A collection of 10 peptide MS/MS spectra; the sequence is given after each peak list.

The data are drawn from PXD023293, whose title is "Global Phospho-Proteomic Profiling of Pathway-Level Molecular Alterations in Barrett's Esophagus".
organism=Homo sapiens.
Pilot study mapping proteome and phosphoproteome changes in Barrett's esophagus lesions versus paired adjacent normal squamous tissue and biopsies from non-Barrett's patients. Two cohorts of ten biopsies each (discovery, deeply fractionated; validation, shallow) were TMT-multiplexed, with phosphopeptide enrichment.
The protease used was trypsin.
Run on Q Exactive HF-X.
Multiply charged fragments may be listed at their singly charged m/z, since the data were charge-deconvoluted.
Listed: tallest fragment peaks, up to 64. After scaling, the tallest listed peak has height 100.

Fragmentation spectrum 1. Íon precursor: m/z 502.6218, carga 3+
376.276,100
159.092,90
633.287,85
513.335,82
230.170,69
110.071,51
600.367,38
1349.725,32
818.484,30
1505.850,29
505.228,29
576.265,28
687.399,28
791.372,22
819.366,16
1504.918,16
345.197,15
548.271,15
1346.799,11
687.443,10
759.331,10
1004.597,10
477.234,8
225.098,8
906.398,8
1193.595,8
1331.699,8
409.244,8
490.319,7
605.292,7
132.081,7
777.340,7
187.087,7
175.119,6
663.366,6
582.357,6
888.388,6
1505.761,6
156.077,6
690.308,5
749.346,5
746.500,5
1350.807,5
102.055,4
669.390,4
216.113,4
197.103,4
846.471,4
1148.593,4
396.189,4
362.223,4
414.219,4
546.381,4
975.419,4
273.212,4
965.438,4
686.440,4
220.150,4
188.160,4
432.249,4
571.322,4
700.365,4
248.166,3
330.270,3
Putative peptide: (tmt)-AMREENGLK(tmt), 90%
Modified residues: a TMT 6/10/11-plex tag on the N-terminus and a TMT 6/10/11-plex tag on K9
Theoretical neutral mass: 1504.8437 Da
Share of listed intensity explained: 21%
Backbone bonds with an ion: 3 of 8
Annotated peaks: imm E = 102.055, intact tag = 230.170, a1 = 273.212, y1 = 376.276, b2 = 432.249, y3 = 546.381, b3-17 = 571.322, b4-17 = 700.365, prec = 1505.850

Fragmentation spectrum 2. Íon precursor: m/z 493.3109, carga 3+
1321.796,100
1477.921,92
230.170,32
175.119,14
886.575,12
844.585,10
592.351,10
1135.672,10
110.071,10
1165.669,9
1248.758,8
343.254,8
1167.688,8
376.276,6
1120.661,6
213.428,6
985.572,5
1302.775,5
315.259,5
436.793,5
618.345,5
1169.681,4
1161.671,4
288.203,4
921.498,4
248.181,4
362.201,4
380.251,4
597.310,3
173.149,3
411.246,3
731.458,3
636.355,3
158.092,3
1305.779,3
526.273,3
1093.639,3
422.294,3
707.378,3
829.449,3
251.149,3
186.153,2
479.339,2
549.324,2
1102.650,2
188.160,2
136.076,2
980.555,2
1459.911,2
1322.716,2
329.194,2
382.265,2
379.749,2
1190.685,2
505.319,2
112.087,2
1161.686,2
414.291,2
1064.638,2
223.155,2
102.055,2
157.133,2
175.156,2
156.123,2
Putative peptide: (tmt)-LAK(tmt)DSEK(tmt), 90%
Modified residues: a TMT 6/10/11-plex tag on the N-terminus, a TMT 6/10/11-plex tag on K3 and a TMT 6/10/11-plex tag on K7
Theoretical neutral mass: 1476.9120 Da
Share of listed intensity explained: 39%
Backbone bonds with an ion: 6 of 6
Annotated peaks: imm E = 102.055, intact tag = 230.170, a1 = 315.259, b1 = 343.254, y1 = 376.276, b2 = 414.291, y2 = 505.319, y3 = 592.351, y4 = 707.378, b4 = 886.575, y5 = 1064.638, b6 = 1102.650, y6 = 1135.672, prec = 1477.921

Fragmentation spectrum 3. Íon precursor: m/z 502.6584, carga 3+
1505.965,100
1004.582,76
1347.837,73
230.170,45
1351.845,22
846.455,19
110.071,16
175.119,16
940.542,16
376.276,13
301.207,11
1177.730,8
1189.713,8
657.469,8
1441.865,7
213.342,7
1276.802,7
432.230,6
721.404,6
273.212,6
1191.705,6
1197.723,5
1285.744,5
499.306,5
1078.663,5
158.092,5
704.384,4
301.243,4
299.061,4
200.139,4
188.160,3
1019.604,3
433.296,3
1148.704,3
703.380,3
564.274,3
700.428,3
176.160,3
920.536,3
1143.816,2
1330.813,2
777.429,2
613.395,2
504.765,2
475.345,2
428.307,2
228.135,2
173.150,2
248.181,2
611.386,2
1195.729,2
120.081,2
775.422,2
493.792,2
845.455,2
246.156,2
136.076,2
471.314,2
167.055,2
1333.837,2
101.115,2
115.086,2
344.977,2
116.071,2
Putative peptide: (tmt)-VVK(tmt)GGSSGK(tmt), 90%
Modified residues: a TMT 6/10/11-plex tag on the N-terminus, a TMT 6/10/11-plex tag on K3 and a TMT 6/10/11-plex tag on K9
Theoretical neutral mass: 1504.9546 Da
Share of listed intensity explained: 32%
Backbone bonds with an ion: 5 of 8
Annotated peaks: intact tag = 230.170, a1 = 301.243, y1 = 376.276, b2 = 428.307, y2 = 433.296, y6-17 = 704.384, y6 = 721.404, y7 = 1078.663, y8 = 1177.730, prec = 1505.965

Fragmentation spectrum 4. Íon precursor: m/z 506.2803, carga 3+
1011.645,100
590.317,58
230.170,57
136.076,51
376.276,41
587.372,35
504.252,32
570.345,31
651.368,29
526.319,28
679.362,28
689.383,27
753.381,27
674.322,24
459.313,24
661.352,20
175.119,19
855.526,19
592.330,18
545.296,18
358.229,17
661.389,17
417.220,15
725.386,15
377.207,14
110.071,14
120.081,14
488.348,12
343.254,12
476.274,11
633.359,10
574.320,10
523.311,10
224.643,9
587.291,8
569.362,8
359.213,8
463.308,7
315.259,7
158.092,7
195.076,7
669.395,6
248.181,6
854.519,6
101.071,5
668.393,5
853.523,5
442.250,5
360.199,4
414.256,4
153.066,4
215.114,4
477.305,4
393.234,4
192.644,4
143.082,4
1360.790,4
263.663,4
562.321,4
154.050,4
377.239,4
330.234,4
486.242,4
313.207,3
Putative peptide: (tmt)-M(ox)VNYIQM(ox)K(tmt), 99%
Modified residues: a TMT 6/10/11-plex tag on the N-terminus, oxidation on M1, oxidation on M7 and a TMT 6/10/11-plex tag on K8
Theoretical neutral mass: 1515.8195 Da
Share of listed intensity explained: 44%
Backbone bonds with an ion: 7 of 7
Annotated peaks: imm Q = 101.071, imm Y = 136.076, intact tag = 230.170, y1 = 376.276, b1 = 377.207, y2-64 = 459.313, b2 = 476.274, y2 = 523.311, b3-64 = 526.319, a3 = 562.321, y3-64 = 587.372, b3 = 590.317, y3-18 = 633.359, y3 = 651.368, b4-64 = 689.383, a4 = 725.386, b4 = 753.381

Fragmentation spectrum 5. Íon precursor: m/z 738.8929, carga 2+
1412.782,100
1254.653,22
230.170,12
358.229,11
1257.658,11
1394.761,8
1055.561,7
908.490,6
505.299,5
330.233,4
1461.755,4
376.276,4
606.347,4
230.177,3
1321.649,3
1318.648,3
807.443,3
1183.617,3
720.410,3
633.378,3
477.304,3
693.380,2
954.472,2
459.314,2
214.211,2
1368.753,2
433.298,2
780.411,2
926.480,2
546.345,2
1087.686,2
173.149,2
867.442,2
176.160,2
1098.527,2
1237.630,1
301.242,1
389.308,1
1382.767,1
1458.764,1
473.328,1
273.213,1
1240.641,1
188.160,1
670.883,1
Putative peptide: (tmt)-QFTSSSSM(ox)K(tmt), 90%
Modified residues: a TMT 6/10/11-plex tag on the N-terminus, oxidation on M8 and a TMT 6/10/11-plex tag on K9
Theoretical neutral mass: 1475.7696 Da
Share of listed intensity explained: 30%
Backbone bonds with an ion: 8 of 8
Annotated peaks: intact tag = 230.170, a1 = 330.233, b1 = 358.229, y1 = 376.276, y2-64 = 459.314, a2 = 477.304, b2 = 505.299, y3-64 = 546.345, b3 = 606.347, y4-64 = 633.378, b4 = 693.380, y5-64 = 720.410, b5 = 780.411, y6-64 = 807.443, b6 = 867.442, y7-64 = 908.490, a7 = 926.480, b7 = 954.472, y8-64 = 1055.561

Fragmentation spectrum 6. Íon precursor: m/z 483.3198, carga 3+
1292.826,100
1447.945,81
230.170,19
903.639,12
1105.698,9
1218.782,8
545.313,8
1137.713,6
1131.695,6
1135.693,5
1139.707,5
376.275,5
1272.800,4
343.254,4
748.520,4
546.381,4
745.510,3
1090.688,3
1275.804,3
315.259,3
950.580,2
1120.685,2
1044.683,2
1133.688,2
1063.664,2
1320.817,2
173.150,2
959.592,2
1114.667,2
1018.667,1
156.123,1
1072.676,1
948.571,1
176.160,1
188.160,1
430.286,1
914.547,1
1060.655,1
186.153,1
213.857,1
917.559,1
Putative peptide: (tmt)-LSDK(tmt)GLK(tmt), 99%
Modified residues: a TMT 6/10/11-plex tag on the N-terminus, a TMT 6/10/11-plex tag on K4 and a TMT 6/10/11-plex tag on K7
Theoretical neutral mass: 1446.9378 Da
Share of listed intensity explained: 47%
Backbone bonds with an ion: 6 of 6
Annotated peaks: intact tag = 230.170, a1 = 315.259, b1 = 343.254, y1 = 376.275, b2 = 430.286, b3 = 545.313, y3 = 546.381, y4 = 903.639, b5 = 959.592, y5 = 1018.667, a6 = 1044.683, b6 = 1072.676, y6 = 1105.698, prec = 1447.945

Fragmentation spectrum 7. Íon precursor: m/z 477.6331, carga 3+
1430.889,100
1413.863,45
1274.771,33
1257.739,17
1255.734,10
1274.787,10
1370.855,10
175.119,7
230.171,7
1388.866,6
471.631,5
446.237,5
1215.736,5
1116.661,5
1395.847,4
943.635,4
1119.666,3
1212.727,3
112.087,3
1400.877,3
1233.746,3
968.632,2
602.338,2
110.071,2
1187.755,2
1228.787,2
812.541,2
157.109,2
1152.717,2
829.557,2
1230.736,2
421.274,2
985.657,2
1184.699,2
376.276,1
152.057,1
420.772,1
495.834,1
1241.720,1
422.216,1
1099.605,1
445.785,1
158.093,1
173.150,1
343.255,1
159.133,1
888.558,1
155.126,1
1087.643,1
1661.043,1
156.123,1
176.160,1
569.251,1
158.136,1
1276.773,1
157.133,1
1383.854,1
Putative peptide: (tmt)-LK(tmt)ERPSSR, 90%
Modified residues: a TMT 6/10/11-plex tag on the N-terminus and a TMT 6/10/11-plex tag on K2
Theoretical neutral mass: 1429.8771 Da
Share of listed intensity explained: 42%
Backbone bonds with an ion: 4 of 7
Annotated peaks: imm R-17 = 112.087, y1-18 = 157.109, y1-17 = 158.093, y1 = 175.119, intact tag = 230.171, b1 = 343.255, y4 = 446.237, prec-18^3 = 471.631, y5 = 602.338, b3 = 829.557, b4-17 = 968.632, b4 = 985.657, b6-17 = 1152.717, prec = 1430.889

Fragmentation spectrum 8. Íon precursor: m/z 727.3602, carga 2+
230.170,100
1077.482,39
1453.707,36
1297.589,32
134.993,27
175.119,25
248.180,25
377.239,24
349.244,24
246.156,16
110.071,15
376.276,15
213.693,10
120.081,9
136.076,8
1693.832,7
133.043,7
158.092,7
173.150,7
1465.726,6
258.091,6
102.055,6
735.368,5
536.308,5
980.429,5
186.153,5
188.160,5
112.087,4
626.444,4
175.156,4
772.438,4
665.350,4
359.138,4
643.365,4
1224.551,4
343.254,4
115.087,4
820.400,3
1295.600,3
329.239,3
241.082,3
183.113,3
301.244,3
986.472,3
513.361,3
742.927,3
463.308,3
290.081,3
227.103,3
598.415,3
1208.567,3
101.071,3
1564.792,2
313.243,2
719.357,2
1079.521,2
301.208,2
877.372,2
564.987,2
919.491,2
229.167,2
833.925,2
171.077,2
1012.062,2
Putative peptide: (tmt)-FPC(cam)TLAC(cam)EAR, 99%
Modified residues: a TMT 6/10/11-plex tag on the N-terminus, carbamidomethylation on C3 and carbamidomethylation on C7
Theoretical neutral mass: 1452.7056 Da
Share of listed intensity explained: 55%
Backbone bonds with an ion: 8 of 9
Annotated peaks: imm E = 102.055, imm R-17 = 112.087, imm F = 120.081, imm C(cam) = 133.043, y1-17 = 158.092, y1 = 175.119, intact tag = 230.170, y2 = 246.156, a1 = 349.244, int PC(cam)T = 359.138, b1 = 377.239, y6 = 719.357, b4 = 735.368, y7 = 820.400, b6 = 919.491, y8 = 980.429, y9 = 1077.482, b7 = 1079.521, b8 = 1208.567, prec = 1453.707

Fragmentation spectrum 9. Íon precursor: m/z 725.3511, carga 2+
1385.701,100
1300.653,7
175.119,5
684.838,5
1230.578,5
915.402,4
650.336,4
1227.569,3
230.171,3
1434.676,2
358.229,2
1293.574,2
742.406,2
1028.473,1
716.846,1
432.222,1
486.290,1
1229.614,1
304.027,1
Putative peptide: (tmt)-QQQQM(ox)EQER, 90%
Modified residues: a TMT 6/10/11-plex tag on the N-terminus and oxidation on M5
Theoretical neutral mass: 1448.6881 Da
Share of listed intensity explained: 11%
Backbone bonds with an ion: 5 of 8
Annotated peaks: y1 = 175.119, intact tag = 230.171, b1 = 358.229, y3 = 432.222, b2 = 486.290, prec-17^2 = 716.846, b4 = 742.406, y8-64 = 1028.473

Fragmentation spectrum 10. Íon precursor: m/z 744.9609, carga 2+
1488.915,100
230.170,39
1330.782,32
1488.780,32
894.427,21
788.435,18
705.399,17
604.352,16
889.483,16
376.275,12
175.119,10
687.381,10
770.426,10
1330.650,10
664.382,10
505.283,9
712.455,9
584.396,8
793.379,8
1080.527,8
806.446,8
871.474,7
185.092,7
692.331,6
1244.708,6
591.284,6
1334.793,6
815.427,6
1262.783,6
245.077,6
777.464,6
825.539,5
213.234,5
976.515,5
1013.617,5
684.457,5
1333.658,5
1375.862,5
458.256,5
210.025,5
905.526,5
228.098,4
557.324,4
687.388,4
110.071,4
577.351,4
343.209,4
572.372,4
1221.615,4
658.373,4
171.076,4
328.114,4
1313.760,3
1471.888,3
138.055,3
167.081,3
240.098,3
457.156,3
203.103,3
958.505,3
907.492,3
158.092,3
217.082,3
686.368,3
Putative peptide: (ac)-ALK(tmt)QISSNK(tmt), 90%
Modified residues: acetylation on the N-terminus, a TMT 6/10/11-plex tag on K3 and a TMT 6/10/11-plex tag on K9
Theoretical neutral mass: 1487.9077 Da
Share of listed intensity explained: 37%
Backbone bonds with an ion: 7 of 8
Annotated peaks: intact tag = 230.170, y1 = 376.275, b8^2 = 557.324, y3 = 577.351, b3 = 584.396, y4 = 664.382, a4 = 684.457, b4 = 712.455, y5 = 777.464, b5 = 825.539, y6 = 905.526, y7 = 1262.783, y8 = 1375.862, prec = 1488.915